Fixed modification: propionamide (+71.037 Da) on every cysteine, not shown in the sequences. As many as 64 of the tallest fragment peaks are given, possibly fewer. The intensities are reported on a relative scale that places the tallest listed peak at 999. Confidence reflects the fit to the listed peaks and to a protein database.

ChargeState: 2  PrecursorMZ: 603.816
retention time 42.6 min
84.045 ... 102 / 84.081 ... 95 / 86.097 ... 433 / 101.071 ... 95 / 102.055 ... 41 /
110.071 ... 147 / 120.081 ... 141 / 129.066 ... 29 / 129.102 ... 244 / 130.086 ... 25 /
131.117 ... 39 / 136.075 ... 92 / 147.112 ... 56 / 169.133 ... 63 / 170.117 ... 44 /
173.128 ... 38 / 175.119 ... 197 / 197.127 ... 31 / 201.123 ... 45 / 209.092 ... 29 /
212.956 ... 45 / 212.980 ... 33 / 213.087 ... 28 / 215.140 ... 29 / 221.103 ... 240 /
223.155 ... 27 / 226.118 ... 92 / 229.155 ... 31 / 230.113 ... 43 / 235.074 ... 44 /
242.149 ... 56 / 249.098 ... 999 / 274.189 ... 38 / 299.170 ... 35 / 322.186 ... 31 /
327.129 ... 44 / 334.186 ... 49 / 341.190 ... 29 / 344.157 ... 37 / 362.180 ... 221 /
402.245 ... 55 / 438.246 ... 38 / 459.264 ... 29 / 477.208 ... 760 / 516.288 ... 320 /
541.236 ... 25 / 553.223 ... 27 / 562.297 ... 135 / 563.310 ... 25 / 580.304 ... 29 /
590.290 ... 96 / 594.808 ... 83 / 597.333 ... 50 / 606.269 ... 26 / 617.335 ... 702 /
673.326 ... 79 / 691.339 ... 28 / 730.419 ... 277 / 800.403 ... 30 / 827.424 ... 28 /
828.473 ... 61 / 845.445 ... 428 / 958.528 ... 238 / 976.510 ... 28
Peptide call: (-17.03)-QHLDITGGQVR [0.99]
Mods: cyclisation to pyroglutamate on the N-terminus; Theoretical neutral mass: 1205.6153 Da; Precursor neutral mass: 1205.617 Da
Annotated peaks:
84.05  a(1)
86.10  L/I immonium
101.07  Q immonium
110.07  H immonium
175.12  y(1)
197.13  int(IT-H2O)
215.14  int(IT)
221.10  a(2)
249.10  b(2)
274.19  y(2)
334.19  a(3)
344.16  int(TGGQ)
362.18  b(3)
402.25  y(3)
459.26  y(4)
477.21  b(4)
516.29  y(5)
562.30  a(5)
590.29  b(5)
594.81  precursor-H2O 2+
617.34  y(6)
673.33  b(6)-H2O
691.34  b(6)
730.42  y(7)
845.45  y(8)
958.53  y(9)

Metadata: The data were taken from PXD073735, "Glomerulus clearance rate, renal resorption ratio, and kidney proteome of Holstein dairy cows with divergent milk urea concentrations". Species: Bos taurus. Recorded for this sample: strain: German Holstein; material: kidney cortex and medulla; medium: total mixed ration, 15% crude protein. Proteins were digested with trypsin. Run on Q Exactive HF.